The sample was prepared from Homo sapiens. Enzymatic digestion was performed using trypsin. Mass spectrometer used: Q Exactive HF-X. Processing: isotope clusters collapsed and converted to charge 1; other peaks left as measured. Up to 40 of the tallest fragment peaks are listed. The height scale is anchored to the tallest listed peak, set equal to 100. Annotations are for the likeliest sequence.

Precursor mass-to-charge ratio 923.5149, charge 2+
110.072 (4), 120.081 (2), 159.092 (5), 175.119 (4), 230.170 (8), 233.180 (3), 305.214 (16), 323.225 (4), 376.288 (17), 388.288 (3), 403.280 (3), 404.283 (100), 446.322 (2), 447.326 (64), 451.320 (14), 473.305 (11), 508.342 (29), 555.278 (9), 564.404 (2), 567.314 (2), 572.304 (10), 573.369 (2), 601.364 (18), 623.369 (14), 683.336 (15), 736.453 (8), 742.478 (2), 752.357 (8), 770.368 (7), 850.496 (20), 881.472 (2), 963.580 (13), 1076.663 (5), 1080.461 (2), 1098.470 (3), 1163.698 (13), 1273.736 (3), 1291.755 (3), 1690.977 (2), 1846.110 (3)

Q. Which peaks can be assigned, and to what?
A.
tag ion	305.214
a1	376.288
b1	404.283
y1	451.320
y2	508.342
b2	555.278
b3	683.336
y4	736.453
b4-H2O	752.357
b4	770.368
y5	850.496
y6	963.580
y7	1076.663
y8	1163.698
y9-H2O	1273.736
y9	1291.755

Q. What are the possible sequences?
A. (tmtpro)-VC(triox)QSLINVEGK(tmtpro)
Conf.: 0.90

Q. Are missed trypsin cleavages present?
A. Zero.

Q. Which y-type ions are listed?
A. y1, y2, y4, y5, y6, y7, y8 and y9.

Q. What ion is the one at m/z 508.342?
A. m/z 508.342 represents y2, namely the last 2 residues (GK), charge 1+.

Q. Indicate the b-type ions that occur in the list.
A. b1, b2, b3 and b4.